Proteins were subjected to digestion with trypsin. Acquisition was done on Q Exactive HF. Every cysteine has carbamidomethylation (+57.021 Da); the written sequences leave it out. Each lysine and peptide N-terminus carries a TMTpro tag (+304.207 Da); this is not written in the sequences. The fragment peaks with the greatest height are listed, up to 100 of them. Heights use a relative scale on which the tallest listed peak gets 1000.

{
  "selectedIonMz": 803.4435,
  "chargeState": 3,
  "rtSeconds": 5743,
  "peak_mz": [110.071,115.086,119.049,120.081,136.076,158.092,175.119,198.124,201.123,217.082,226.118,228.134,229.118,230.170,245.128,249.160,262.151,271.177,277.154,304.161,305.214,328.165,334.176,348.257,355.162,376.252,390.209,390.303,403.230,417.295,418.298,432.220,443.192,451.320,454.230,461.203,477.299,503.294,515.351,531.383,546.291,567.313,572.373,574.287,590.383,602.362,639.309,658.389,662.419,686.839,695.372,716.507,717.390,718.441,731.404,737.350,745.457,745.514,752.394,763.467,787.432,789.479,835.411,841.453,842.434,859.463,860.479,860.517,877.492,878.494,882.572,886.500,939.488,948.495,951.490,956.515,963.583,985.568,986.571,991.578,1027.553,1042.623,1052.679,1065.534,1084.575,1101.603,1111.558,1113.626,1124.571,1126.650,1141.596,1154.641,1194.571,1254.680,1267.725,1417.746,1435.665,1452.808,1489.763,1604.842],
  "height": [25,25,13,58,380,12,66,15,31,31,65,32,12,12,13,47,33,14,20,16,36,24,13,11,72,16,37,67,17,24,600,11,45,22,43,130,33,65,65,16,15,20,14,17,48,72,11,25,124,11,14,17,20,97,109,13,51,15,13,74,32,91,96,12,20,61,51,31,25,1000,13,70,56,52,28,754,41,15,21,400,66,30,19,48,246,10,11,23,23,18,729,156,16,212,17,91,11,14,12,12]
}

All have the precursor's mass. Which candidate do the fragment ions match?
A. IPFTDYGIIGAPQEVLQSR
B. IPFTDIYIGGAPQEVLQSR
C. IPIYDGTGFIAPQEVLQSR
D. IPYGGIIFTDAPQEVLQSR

IPFTDIYIGGAPQEVLQSR, listed as B.

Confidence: secure
Assigned peaks: immonium F = 120.081, immonium Y = 136.076, y1-NH3 = 158.092, y1 = 175.119, int PQ-CO = 198.124, int DI-CO = 201.123, int TD = 217.082, int PQ = 226.118, int IGG = 228.134, int DI = 229.118, int PF = 245.128, int IY-CO = 249.160, y2 = 262.151, int IY = 277.154, cleaved tag = 305.214, int YIG = 334.176, int PQE = 355.162, y3 = 390.209, a1 = 390.303, b1 = 418.298, int PQEV = 454.230, int PFTD = 461.203, y4 = 503.294, b2 = 515.351, int PQEVL = 567.313, int PFTDI = 574.287, y5 = 602.362, b3 = 662.419, int PQEVLQ = 695.372, y6 = 731.404, int PFTDIY = 737.350, b4-H2O = 745.457, b4 = 763.467, y7-H2O = 841.453, y7-NH3 = 842.434, y7 = 859.463, b5-H2O = 860.479, b5 = 878.494, y8-NH3 = 939.488, y8 = 956.515, a6 = 963.583, b6 = 991.578, y9 = 1027.553, y10 = 1084.575, y11-NH3 = 1124.571, a7 = 1126.650, y11 = 1141.596, b7 = 1154.641, y12 = 1254.680, b8 = 1267.725, y13 = 1417.746, b11 = 1452.808